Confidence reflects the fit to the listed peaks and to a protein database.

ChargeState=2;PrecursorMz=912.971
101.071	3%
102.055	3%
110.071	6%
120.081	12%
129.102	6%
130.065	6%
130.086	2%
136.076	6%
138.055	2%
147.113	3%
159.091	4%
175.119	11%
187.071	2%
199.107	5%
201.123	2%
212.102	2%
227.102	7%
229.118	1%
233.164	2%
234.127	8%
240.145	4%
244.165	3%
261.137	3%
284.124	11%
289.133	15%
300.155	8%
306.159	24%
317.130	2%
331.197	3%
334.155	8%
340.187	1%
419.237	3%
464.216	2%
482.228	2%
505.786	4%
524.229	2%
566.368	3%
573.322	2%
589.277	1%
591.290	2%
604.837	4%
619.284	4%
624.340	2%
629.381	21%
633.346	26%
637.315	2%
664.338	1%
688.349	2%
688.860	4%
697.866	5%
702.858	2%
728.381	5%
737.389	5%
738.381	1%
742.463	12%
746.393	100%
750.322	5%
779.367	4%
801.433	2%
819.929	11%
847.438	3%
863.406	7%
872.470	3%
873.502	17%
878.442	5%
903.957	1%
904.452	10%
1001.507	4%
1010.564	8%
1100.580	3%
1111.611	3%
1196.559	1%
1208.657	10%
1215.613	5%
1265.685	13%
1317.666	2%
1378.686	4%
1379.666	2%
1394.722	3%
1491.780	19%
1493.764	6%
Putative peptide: WFPEGPTHMLPLLMR
Chance of being right: 99%
Other possibilities: nothing close
Elemental formula: C86H129N21O19S2
Theoretical neutral mass: 1823.9215 Da
Bond coverage: 12 of 14
Neutral mass: 1823.927 Da
Peak annotations:
  102.06 imm E
  110.07 imm H
  120.08 imm F
  159.09 imm W
  175.12 y1
  187.07 internal-EG
  199.11 internal-PT
  227.10 internal-PE
  284.12 internal-PEG
  289.13 y2-NH3
  306.16 y2
  334.16 b2
  482.23 internal-PEGPT
  505.79 y8 2+
  604.84 y10 2+
  619.28 internal-PEGPTH
  624.34 y11-H2O 2+
  629.38 y5
  633.35 y11 2+
  688.86 y12-H2O 2+
  697.87 y12 2+
  737.39 y13-H2O 2+
  742.46 y6
  746.39 y13 2+
  819.93 y14 2+
  873.50 y7
  903.96 prec-H2O 2+
  904.45 prec-NH3 2+
  1010.56 y8
  1111.61 y9
  1196.56 b10
  1208.66 y10
  1265.69 y11
  1394.72 y12
  1491.78 y13

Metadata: The sample under study is from Homo sapiens. Conditions of this sample: material: ejaculated spermatozoa. The proteins underwent trypsin digestion. Fragmentation type: HCD.